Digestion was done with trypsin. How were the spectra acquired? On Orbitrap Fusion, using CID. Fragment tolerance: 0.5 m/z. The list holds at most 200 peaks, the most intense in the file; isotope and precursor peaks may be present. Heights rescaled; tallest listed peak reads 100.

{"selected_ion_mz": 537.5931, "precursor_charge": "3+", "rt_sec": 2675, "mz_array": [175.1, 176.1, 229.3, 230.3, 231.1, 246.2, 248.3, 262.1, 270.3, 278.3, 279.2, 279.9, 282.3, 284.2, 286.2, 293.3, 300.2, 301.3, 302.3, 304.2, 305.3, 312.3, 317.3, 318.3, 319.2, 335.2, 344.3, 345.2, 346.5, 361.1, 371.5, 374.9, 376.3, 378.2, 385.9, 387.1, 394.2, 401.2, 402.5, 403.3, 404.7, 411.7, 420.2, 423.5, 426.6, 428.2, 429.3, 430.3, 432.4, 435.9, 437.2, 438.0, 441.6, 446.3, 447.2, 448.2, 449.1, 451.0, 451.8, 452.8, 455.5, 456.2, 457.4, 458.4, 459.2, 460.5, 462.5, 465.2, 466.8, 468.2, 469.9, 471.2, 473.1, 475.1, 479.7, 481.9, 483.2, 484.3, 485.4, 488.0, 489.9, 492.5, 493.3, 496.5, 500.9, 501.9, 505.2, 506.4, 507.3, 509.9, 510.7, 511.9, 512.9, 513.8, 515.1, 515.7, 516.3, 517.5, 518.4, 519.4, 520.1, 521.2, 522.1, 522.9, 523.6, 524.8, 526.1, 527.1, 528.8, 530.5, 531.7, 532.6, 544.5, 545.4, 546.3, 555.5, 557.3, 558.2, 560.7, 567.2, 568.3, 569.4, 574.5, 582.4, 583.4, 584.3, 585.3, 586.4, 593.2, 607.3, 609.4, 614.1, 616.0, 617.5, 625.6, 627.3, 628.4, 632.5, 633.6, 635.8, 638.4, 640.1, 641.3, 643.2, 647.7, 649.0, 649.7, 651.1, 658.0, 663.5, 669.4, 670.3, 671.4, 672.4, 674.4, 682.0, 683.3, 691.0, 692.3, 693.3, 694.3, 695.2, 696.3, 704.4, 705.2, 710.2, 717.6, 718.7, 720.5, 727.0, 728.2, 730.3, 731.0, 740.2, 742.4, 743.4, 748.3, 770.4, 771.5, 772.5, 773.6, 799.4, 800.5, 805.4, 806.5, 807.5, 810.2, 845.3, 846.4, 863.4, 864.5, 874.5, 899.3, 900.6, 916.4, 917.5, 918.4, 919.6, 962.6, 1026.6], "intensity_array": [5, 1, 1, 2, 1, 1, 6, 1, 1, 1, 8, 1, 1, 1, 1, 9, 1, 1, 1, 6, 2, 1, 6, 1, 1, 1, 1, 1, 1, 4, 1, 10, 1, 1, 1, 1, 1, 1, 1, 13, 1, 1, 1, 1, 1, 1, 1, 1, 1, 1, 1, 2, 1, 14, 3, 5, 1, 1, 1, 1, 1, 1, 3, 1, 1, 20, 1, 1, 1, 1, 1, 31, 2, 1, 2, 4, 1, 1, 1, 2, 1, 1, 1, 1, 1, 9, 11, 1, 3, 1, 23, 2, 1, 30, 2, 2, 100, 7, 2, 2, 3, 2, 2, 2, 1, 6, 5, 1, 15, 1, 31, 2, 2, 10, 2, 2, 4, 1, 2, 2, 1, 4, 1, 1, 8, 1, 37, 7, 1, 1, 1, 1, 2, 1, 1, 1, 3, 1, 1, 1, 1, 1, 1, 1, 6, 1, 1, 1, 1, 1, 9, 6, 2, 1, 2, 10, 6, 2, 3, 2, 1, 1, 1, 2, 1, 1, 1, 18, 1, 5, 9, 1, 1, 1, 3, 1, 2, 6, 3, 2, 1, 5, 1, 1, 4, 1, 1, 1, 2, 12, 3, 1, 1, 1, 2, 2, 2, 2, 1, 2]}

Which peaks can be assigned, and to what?
175.1 y1+, 293.3 b3++, 317.3 y3+, 374.9 b4++, 403.3 b5++, 446.3 y4+, 447.2 y4+ M+1, 448.2 b2+, 449.1 b2+ M+1, 460.5 b6++, 505.2 y9-H2O++ or y9-NH3++, 513.8 y9++, 531.7 precursor-H2O+++, 545.4 y5+, 546.3 y5+ M+1, 557.3 a3+, 567.2 b3-H2O+, 568.3 b3-H2O+ M+1, 583.4 b8++, 585.3 b3+, 586.4 b3+ M+1, 683.3 b10++, 692.3 y6+, 693.3 y6+ M+1, 718.7 b11++, 748.3 b4+, 806.5 y7+, 807.5 y7+ M+1, 863.4 y8+, 864.5 y8+ M+1, 919.6 b6+

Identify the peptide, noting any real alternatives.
{"(tmt)-MSHYGNM(ox)VEAAR": "99%"}

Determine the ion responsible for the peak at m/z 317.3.
m/z 317.3 is due to y3+, that is, the last 3 residues (AAR), charge 1+.

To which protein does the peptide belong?
glycine dehydrogenase (aminomethyl-transferring) (PAPYR_3126, A0ABQ8UMW0), residues 206 to 217 (other genes whose proteins hold it: 1).

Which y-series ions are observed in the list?
y1, y3, y4, y5, y6, y7, y8 and y9.